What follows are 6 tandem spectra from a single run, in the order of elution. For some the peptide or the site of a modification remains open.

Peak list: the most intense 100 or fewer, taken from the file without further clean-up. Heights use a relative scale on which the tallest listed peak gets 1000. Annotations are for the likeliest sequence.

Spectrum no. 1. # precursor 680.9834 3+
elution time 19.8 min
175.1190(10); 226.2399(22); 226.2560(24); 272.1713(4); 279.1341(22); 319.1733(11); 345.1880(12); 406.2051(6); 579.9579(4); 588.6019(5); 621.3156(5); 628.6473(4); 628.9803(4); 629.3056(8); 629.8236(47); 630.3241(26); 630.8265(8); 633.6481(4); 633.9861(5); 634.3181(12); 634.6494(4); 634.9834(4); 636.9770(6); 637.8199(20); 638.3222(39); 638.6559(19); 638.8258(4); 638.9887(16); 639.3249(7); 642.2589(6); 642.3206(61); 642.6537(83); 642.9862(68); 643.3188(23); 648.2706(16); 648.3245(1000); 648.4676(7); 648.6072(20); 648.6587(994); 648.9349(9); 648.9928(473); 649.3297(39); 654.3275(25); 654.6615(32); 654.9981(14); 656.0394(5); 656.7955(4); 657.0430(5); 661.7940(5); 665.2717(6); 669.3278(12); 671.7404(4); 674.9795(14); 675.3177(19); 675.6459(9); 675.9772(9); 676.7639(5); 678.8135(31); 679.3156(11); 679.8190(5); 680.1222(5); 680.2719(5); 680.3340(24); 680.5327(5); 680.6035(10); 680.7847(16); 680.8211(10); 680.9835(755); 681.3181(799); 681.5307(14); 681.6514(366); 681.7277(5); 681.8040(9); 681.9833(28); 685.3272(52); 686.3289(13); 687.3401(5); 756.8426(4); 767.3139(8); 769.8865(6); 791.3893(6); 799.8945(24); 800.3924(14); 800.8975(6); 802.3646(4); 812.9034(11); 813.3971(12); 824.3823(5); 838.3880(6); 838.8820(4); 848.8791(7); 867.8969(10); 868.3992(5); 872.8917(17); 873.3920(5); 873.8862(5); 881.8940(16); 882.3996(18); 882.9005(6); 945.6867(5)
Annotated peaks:
ion	m/z
y1	175.12
y3	319.17
y7	767.31
y13++	678.81
y16++	848.88
b3	345.19
b6	685.33
b12++	637.82
y7-H3PO4	669.33
y13-H3PO4++	629.82
y16-H3PO4++	799.89
b12-NH3++	629.31
b16-H3PO4++	812.90
precursor-H3PO4+++	648.32
precursor-H2O+++	674.98
precursor+++	680.98
y13-H3PO4++ 13C	630.32
y13-H3PO4++ 13C2	630.83
precursor-H3PO4+++ 13C	648.66
precursor-H3PO4+++ 13C2	648.99
precursor-H3PO4+++ 13C3	649.33
precursor-H2O+++ 13C	675.32
precursor-H2O+++ 13C2	675.65
precursor-H2O+++ 13C3	675.98
y13++ 13C	679.32
y13++ 13C2	679.82
precursor+++ 13C	681.32
precursor+++ 13C2	681.65
precursor+++ 13C3	681.98
b6 13C	686.33
y16-H3PO4++ 13C	800.39
y16-H3PO4++ 13C2	800.90
Match: STRPQDAGPHARPPSS[Phospho]SGR
Probability correct: 0.55
Other possibilities: STRPQDAGPHARPPS[Phospho]SSGR - 0.30; anything else - 0.15
Positional isomers that this scan does not fully resolve.

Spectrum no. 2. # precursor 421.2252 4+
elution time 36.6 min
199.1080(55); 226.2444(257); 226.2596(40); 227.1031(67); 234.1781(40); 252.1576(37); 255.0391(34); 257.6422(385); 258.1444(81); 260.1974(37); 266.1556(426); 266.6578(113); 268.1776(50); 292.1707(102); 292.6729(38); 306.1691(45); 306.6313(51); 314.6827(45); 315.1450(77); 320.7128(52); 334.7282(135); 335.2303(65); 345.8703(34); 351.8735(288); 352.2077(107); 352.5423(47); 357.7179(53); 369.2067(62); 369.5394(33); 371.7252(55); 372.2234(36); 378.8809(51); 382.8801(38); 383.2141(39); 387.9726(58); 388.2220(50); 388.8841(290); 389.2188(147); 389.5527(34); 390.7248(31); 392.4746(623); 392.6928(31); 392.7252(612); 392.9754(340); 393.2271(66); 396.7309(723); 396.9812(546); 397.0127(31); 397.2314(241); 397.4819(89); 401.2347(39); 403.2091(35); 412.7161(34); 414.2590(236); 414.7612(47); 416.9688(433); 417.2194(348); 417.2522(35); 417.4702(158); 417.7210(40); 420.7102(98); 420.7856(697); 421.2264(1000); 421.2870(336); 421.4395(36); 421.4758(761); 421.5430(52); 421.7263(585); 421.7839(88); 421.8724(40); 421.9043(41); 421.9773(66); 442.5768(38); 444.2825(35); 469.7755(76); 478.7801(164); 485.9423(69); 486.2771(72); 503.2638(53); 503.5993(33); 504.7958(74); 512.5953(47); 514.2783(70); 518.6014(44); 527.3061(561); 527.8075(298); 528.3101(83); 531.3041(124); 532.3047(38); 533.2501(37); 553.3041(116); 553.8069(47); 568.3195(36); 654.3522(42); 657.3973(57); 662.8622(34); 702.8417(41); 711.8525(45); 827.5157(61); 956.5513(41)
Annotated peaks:
ion	m/z
y2	260.20
y4	444.28
y6++	357.72
y7	827.52
y7++	414.26
y8	956.55
y8++	478.78
y9++	527.31
y9+++	351.87
y12+++	518.60
b4++	315.15
b11++	711.85
b12+++	512.60
y8-H2O++	469.78
b2-NH3	268.18
b4-H3PO4	531.30
b4-H3PO4++	266.16
b4-NH3++	306.63
b5-H3PO4++	314.68
b8-NH3++	533.25
b11-H3PO4++	662.86
b11-H2O++	702.84
precursor-H3PO4++++	396.73
precursor-NH3++++	416.97
precursor++++	421.23
int. PE-CO	199.11
int. PE	227.10
b4-H3PO4++ 13C	266.66
y9+++ 13C	352.21
y9+++ 13C2	352.54
precursor-H3PO4++++ 13C	396.98
precursor-H3PO4++++ 13C2	397.23
precursor-H3PO4++++ 13C3	397.48
y7++ 13C	414.76
precursor-NH3++++ 13C	417.22
precursor-NH3++++ 13C2	417.47
precursor-NH3++++ 13C3	417.72
precursor++++ 13C	421.48
precursor++++ 13C2	421.73
y9++ 13C	527.81
y9++ 13C2	528.31
b4-H3PO4 13C	532.30
Match: KRYT[Phospho]PELNRPSLK
Probability correct: 0.99
Chemical formula: C71H121N22O23P; Intensity explained: 57%

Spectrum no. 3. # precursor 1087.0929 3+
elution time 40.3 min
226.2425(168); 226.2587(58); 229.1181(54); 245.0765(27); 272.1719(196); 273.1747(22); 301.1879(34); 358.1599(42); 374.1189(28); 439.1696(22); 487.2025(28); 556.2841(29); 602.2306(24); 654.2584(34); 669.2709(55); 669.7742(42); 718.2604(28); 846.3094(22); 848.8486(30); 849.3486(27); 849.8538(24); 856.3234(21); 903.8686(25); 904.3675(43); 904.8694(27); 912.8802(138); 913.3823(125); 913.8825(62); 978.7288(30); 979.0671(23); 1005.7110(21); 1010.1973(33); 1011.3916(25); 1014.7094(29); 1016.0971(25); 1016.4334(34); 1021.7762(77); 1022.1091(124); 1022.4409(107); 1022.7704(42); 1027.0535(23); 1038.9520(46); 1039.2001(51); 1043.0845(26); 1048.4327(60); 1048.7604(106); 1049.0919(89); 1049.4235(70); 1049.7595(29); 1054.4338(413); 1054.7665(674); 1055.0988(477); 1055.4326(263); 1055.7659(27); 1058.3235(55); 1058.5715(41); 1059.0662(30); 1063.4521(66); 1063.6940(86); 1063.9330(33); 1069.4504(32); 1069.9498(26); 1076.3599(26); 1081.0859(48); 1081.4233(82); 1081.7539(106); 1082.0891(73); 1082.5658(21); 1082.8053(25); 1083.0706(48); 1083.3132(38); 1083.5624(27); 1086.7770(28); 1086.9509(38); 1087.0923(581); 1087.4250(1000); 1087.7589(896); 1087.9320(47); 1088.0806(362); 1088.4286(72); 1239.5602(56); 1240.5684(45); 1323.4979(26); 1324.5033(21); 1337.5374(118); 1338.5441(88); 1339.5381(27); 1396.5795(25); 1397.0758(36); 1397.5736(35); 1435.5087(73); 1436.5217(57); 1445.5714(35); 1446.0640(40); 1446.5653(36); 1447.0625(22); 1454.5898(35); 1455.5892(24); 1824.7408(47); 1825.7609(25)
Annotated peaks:
ion	m/z
y2	272.17
y3	439.17
y5	654.26
y7	856.32
y12	1435.51
y12++	718.26
b2	229.12
b3	358.16
b4	487.20
b5	602.23
b7	846.31
b9	1076.36
b12	1454.59
b14++	848.85
b15	1824.74
b15++	912.88
b18++	1069.45
y5-H3PO4	556.28
y12-H3PO4	1337.54
y12-H3PO4++	669.27
b11-H2O	1323.50
b15-H2O++	903.87
b15-NH3++	904.37
b25-H3PO4++	1445.57
precursor-H3PO4+++	1054.43
precursor-H2O+++	1081.09
precursor+++	1087.09
int. DE	245.08
int. DEE	374.12
y2 13C	273.17
y12-H3PO4++ 13C	669.77
b14++ 13C	849.35
b14++ 13C2	849.85
b15-NH3++ 13C	904.87
b15++ 13C	913.38
b15++ 13C2	913.88
precursor-H3PO4+++ 13C	1054.77
precursor-H3PO4+++ 13C2	1055.10
precursor-H3PO4+++ 13C3	1055.43
b18++ 13C	1069.95
precursor-H2O+++ 13C	1081.42
precursor-H2O+++ 13C2	1081.75
precursor-H2O+++ 13C3	1082.09
precursor+++ 13C	1087.43
precursor+++ 13C2	1087.76
b11-H2O 13C	1324.50
y12-H3PO4 13C	1338.54
y12-H3PO4 13C2	1339.54
y12 13C	1436.52
b25-H3PO4++ 13C	1446.06
b25-H3PO4++ 13C2	1446.57
b25-H3PO4++ 13C3	1447.06
b12 13C	1455.59
Match: LDEEDEDDDKHLNQQPSES[Phospho]VSDSQS[Phospho]PR
Probability correct: 0.85
Other possibilities: LDEEDEDDDKHLNQQPSESVS[Phospho]DSQS[Phospho]PR - 0.15
Positional isomers that this scan does not fully resolve.
Chemical formula: C123H193N37O63P2; Intensity explained: 72%

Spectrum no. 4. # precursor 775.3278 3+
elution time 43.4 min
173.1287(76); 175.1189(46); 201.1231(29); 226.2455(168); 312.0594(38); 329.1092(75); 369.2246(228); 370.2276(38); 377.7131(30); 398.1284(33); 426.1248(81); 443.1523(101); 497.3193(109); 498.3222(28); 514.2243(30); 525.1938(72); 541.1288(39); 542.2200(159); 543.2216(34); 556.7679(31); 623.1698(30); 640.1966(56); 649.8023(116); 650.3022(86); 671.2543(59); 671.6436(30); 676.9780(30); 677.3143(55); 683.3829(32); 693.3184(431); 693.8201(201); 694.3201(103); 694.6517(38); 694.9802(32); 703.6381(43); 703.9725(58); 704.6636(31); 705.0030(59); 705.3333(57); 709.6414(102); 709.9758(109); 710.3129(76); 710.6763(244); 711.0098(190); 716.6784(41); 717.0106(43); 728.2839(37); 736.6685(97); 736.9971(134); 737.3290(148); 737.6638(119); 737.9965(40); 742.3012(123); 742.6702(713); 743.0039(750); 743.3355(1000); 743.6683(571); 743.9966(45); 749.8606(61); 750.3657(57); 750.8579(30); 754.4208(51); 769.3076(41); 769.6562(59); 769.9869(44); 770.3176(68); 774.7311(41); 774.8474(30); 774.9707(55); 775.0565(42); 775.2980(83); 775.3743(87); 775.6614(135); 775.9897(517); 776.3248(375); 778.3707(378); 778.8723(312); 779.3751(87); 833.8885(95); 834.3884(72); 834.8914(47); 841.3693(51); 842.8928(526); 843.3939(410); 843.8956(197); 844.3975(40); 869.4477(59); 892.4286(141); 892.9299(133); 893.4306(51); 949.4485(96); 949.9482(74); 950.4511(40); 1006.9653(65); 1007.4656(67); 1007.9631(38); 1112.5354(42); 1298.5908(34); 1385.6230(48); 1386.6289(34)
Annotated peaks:
ion	m/z
y1	175.12
y3	369.22
y4	497.32
y6	683.38
y7	754.42
y7++	377.71
y8	869.45
y10	1112.54
y10++	556.77
y12	1298.59
y12++	649.80
y13	1385.62
y13++	693.32
y14++	749.86
y15++	778.37
y16++	842.89
y17++	892.43
y18++	949.45
y19++	1006.97
y19+++	671.64
b3	312.06
b5	541.13
b6	640.20
y16-H2O++	833.89
b4-H3PO4	329.11
b5-H3PO4	443.15
b6-H3PO4	542.22
b6-NH3	623.17
b8-H3PO4	728.28
b9-H3PO4	841.37
precursor-H3PO4+++	742.67
precursor-NH3+++	769.66
int. IS-CO	173.13
int. IS	201.12
y3 13C	370.23
y4 13C	498.32
b6-H3PO4 13C	543.22
y12++ 13C	650.30
y13++ 13C	693.82
y13++ 13C2	694.32
precursor-H3PO4+++ 13C	743.00
precursor-H3PO4+++ 13C2	743.34
precursor-H3PO4+++ 13C3	743.67
y14++ 13C	750.37
precursor-NH3+++ 13C	769.99
precursor-NH3+++ 13C2	770.32
y15++ 13C	778.87
y15++ 13C2	779.38
y16-H2O++ 13C	834.39
y16-H2O++ 13C2	834.89
y16++ 13C	843.39
y16++ 13C2	843.90
y16++ 13C3	844.40
y17++ 13C	892.93
y17++ 13C2	893.43
y18++ 13C	949.95
y18++ 13C2	950.45
y19++ 13C	1007.47
y19++ 13C2	1007.96
y13 13C	1386.63
Match: S[Phospho]GSDNVEGISGEDQDAADKPPR
Probability correct: 0.65
Other possibilities: SGS[Phospho]DNVEGISGEDQDAADKPPR - 0.35
Positional isomers that this scan does not fully resolve.

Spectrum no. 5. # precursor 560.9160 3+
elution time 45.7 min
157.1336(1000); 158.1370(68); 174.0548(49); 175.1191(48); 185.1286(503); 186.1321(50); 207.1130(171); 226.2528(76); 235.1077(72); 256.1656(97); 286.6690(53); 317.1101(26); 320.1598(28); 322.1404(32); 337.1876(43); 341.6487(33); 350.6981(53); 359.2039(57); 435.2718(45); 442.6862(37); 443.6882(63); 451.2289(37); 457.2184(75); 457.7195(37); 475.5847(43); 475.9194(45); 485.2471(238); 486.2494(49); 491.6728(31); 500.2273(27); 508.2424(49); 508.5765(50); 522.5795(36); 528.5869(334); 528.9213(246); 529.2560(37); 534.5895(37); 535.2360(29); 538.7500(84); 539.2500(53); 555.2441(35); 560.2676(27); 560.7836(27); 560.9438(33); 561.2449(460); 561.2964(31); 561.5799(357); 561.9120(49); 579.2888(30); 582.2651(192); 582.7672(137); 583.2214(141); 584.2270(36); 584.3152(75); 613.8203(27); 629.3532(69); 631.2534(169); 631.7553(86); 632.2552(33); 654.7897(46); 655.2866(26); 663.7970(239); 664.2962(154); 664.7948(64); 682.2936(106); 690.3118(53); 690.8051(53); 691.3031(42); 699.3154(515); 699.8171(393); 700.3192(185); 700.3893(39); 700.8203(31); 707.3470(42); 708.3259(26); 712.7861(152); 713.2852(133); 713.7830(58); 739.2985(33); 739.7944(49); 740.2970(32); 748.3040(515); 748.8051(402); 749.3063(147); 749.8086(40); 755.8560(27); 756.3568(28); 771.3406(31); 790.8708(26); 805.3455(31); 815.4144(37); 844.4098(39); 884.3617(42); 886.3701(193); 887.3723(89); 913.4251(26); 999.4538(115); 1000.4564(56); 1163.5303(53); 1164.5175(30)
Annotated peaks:
ion	m/z
y1	175.12
y3	359.20
y5	583.22
y6	682.29
y6++	341.65
b6++	322.14
b8	771.34
b9	886.37
b9++	443.69
b10	999.45
b10++	500.23
y5-H3PO4	485.25
y6-H3PO4	584.32
precursor-NH3+++	555.24
y5-H3PO4 13C	486.25
y5 13C	584.23
b9 13C	887.37
b10 13C	1000.46
Match: FVHSDGGADLVGS[Phospho]PSR
Probability correct: 0.99
Chemical formula: C68H106N21O27P; Intensity explained: 13%; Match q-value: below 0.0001

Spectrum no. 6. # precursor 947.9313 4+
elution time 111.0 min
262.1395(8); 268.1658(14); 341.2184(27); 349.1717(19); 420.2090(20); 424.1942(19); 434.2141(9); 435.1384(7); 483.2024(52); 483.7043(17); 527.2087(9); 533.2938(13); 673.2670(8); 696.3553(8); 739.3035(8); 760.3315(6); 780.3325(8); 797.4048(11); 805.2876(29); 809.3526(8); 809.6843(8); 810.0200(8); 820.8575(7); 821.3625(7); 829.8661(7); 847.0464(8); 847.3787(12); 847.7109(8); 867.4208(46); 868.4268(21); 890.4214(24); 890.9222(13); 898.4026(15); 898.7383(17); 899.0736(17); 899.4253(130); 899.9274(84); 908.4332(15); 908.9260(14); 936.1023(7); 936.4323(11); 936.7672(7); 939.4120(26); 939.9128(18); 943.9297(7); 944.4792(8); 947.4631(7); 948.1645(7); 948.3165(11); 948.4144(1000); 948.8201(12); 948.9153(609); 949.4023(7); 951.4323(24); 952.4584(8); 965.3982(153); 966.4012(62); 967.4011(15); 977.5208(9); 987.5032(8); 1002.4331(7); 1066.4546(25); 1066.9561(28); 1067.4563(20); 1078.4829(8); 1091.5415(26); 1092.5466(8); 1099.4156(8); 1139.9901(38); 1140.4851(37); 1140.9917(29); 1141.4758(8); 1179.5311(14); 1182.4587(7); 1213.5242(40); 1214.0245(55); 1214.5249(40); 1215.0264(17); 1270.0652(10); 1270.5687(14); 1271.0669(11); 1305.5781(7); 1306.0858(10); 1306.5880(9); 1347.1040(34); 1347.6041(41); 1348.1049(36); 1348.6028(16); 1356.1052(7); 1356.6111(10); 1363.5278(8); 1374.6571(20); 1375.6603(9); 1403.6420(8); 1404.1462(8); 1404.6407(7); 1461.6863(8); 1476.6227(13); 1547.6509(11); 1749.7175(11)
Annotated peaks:
ion	m/z
y3	341.22
y7	739.30
y9	965.40
y9++	483.20
y10	1078.48
y11	1179.53
b8	951.43
b13++	780.33
b14++	829.87
b19++	1066.45
b20++	1139.99
b20+++	760.33
b21++	1213.52
b21+++	809.35
b22++	1270.07
b22+++	847.05
b23++	1305.58
b24++	1356.11
y9-H3PO4	867.42
y9-H3PO4++	434.21
b14-H2O++	820.86
b24-H2O++	1347.10
b25-H2O++	1403.64
int. GLP	268.17
y9++ 13C	483.70
b21+++ 13C	809.68
b21+++ 13C2	810.02
b14-H2O++ 13C	821.36
b22+++ 13C	847.38
b22+++ 13C2	847.71
y9-H3PO4 13C	868.43
y9 13C	966.40
y9 13C2	967.40
b19++ 13C	1066.96
b19++ 13C2	1067.46
b20++ 13C	1140.49
b20++ 13C2	1140.99
b21++ 13C	1214.02
b21++ 13C2	1214.52
b21++ 13C3	1215.03
b22++ 13C	1270.57
b22++ 13C2	1271.07
b23++ 13C	1306.09
b23++ 13C2	1306.59
b24-H2O++ 13C	1347.60
b24-H2O++ 13C2	1348.10
b24-H2O++ 13C3	1348.60
b24++ 13C	1356.61
b25-H2O++ 13C	1404.15
b25-H2O++ 13C2	1404.64
Match: DYHDHIGLPYM[Oxidation]NSVGTADEFFLATIPESSGS[Phospho]PPK
Probability correct: 0.80
Other possibilities: DYHDHIGLPYM[Oxidation]NSVGTADEFFLATIPESS[Phospho]GSPPK - 0.15
Positional isomers that this scan does not fully resolve.

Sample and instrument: The sample was taken from Arabidopsis thaliana. The sample: strain: Col-0; genotype: wild type; material: shoot; treatment: abscisic acid (ABA); dose: 50 µM; time: 90 min; extract: phosphopeptide enrichment (HAMMOC). The proteins had been digested by trypsin. How were the spectra acquired? On Q Exactive, using HCD.